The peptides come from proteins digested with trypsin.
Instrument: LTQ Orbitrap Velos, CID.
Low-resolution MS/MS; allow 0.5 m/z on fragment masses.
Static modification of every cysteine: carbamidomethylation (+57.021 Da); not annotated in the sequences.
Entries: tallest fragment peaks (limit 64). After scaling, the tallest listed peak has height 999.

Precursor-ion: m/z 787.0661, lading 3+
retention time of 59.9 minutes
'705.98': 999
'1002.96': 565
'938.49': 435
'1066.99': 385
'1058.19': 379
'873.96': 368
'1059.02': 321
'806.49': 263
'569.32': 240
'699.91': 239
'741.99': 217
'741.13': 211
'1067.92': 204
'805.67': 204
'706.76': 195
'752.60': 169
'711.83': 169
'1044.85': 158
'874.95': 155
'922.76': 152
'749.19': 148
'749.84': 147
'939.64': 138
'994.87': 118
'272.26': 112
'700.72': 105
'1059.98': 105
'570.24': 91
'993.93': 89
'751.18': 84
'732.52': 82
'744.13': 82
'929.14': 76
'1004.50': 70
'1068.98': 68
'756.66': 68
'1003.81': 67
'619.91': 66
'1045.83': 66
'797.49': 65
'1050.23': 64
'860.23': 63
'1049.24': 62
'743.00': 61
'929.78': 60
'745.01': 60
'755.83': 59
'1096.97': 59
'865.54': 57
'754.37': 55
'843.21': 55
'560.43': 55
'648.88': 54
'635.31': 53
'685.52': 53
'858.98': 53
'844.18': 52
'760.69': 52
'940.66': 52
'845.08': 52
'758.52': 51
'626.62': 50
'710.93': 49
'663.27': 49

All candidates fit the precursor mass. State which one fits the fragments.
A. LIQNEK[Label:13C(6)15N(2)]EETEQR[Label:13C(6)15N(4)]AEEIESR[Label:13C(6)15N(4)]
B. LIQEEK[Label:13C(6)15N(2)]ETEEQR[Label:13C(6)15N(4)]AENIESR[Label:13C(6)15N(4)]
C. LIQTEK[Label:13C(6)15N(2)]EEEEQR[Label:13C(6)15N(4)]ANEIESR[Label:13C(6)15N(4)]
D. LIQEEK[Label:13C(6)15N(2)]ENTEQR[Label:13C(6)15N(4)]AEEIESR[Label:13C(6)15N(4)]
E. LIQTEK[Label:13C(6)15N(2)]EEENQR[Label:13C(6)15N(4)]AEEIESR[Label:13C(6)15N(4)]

Best fit: D

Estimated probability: 99%
Marked peaks:
1002.96 → y16^2+
938.49 → y15^2+
1066.99 → y17^2+
1058.19 → y17-H2O^2+
873.96 → y14^2+
569.32 → y9^2+
711.83 → y17^3+
1044.85 → b17^2+
272.26 → y2
732.52 → b6-NH3 or y12-H2O^2+
754.37 → y6-H2O
858.98 → b14^2+